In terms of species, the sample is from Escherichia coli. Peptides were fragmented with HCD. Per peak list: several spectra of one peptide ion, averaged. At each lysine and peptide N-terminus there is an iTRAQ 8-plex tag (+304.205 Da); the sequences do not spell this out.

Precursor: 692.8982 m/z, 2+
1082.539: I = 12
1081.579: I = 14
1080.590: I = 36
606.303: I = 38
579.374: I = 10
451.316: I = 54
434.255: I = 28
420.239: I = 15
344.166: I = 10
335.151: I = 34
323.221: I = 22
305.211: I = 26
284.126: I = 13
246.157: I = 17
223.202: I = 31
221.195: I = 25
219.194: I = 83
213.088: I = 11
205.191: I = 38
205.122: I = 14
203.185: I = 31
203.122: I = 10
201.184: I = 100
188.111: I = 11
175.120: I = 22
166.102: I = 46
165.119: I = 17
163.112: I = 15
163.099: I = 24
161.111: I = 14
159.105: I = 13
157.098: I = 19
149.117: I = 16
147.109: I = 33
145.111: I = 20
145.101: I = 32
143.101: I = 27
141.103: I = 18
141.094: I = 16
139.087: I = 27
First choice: EGDSIGAK 90%
Elemental formula: C45[13C]14H101N15[15N]2O20 | Calculated mass: 1383.7819 Da | Explained intensity: 15% | Protein: Chorismate synthase (aroC, P12008)
Annotated peaks:
451.316: y1
579.374: y3
434.255: b1
606.303: b3
305.211: tag ion